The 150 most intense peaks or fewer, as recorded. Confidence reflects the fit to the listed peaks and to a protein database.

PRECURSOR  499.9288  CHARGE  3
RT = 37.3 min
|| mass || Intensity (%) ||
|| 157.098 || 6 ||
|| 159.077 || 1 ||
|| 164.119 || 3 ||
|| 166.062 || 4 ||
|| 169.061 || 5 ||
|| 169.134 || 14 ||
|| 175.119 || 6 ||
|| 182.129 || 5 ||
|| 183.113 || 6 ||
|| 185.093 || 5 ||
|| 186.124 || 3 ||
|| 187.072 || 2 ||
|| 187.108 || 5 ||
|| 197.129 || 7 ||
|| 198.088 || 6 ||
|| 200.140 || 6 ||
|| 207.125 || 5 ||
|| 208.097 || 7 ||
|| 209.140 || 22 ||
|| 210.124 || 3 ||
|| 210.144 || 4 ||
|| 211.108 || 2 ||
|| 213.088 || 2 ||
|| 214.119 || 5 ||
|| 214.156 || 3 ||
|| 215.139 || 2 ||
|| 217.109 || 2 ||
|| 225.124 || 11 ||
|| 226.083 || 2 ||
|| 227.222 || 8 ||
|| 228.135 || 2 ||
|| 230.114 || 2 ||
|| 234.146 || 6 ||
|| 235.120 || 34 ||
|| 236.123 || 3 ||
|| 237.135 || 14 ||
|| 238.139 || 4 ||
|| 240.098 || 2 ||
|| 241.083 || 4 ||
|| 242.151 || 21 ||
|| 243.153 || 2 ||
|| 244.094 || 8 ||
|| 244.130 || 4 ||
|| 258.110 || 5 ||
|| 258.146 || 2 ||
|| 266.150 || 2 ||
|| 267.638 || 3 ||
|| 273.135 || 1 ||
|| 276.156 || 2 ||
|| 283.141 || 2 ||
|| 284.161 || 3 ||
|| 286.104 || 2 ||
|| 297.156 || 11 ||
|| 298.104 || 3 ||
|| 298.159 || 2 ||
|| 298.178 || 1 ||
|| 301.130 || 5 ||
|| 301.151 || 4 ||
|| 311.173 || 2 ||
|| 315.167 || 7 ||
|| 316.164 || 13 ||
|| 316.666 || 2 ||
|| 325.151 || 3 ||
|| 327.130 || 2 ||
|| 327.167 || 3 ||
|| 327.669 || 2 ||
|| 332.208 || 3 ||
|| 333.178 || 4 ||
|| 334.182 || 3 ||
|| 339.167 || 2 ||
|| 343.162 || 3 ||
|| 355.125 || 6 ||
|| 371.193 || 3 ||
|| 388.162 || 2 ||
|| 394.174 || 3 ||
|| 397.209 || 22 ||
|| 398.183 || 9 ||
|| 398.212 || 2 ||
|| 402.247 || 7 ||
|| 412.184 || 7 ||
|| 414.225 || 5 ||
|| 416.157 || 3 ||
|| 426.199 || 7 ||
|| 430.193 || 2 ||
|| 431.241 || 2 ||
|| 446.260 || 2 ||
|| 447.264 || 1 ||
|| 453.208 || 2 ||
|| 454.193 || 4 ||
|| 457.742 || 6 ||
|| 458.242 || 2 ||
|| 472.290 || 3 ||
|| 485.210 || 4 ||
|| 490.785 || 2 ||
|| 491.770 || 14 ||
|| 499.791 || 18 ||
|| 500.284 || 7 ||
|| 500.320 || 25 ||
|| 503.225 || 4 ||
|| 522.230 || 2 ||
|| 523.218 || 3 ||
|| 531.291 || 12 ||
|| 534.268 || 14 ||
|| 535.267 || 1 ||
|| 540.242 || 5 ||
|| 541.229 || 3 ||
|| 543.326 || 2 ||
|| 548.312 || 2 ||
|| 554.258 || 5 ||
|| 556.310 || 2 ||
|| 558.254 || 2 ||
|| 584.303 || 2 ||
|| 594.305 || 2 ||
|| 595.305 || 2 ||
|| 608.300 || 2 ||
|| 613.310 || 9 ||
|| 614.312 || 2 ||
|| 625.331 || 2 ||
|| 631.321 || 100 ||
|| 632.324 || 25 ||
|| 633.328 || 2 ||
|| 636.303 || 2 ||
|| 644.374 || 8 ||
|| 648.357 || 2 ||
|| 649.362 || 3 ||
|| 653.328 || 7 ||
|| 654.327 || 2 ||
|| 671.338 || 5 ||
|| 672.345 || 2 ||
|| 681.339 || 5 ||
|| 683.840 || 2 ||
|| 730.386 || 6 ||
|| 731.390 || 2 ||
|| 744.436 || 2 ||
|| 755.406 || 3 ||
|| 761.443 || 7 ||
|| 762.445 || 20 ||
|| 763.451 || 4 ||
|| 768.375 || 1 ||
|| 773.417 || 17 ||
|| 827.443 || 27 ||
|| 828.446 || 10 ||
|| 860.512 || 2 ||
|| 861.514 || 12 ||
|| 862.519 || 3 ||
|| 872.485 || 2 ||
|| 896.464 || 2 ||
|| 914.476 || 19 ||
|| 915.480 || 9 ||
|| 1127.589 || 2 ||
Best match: LQEGGVSPVPHYSK (confidence 99%)
Modifications: none
Intensity explained: 44%
Backbone bonds with an ion: 9 of 13
Source protein: Enhancer of mRNA-decapping protein 3 (edc3, Q502M5)
Position in protein: 122-135
Organism: Danio rerio
Observed mass: 1496.765 Da
Fragment ions: [(214.119, "internal GGV"), (214.156, "a2"), (225.124, "b2-NH3"), (226.083, "internal EGG-H2O"), (234.146, "y2"), (242.151, "b2"), (243.153, "b2 isotope"), (244.094, "internal EGG"), (244.130, "internal GVS"), (266.150, "internal VSP-H2O"), (267.638, "y4 2+"), (284.161, "internal VSP"), (301.151, "internal GGVS"), (316.164, "y5 2+"), (316.666, "y5 2+ isotope"), (343.162, "internal EGGV"), (371.193, "b3"), (388.162, "internal HYS"), (397.209, "y3"), (398.183, "internal PHY"), (398.212, "y3 isotope"), (414.225, "y7 2+"), (431.241, "internal PVPH"), (457.742, "y8 2+"), (458.242, "y8 2+ isotope"), (534.268, "y4"), (535.267, "y4 isotope"), (556.310, "a6"), (584.303, "b6"), (594.305, "internal PVPHY"), (595.305, "internal PVPHY isotope"), (613.310, "y5-H2O"), (614.312, "y5-H2O isotope"), (631.321, "y5"), (632.324, "y5 isotope"), (633.328, "y5 2nd isotope"), (653.328, "b7-H2O"), (654.327, "b7-H2O isotope"), (671.338, "b7"), (672.345, "b7 isotope"), (681.339, "internal PVPHYS"), (683.840, "y13-H2O 2+"), (730.386, "y6"), (731.390, "y6 isotope"), (827.443, "y7"), (828.446, "y7 isotope"), (896.464, "y8-H2O"), (914.476, "y8"), (915.480, "y8 isotope"), (1127.589, "y11")]
Likely co-fragmented peptide: QVEIEGAVR (2+, m/z 500.78): y1 175.119, b2 228.135, y4 402.247, y5 531.291, y6 644.374, y7 773.417, y8 872.485

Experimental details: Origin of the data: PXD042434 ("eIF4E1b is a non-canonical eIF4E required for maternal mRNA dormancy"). Sample from Danio rerio. Protease for the digest: trypsin. Ions fragmented via HCD.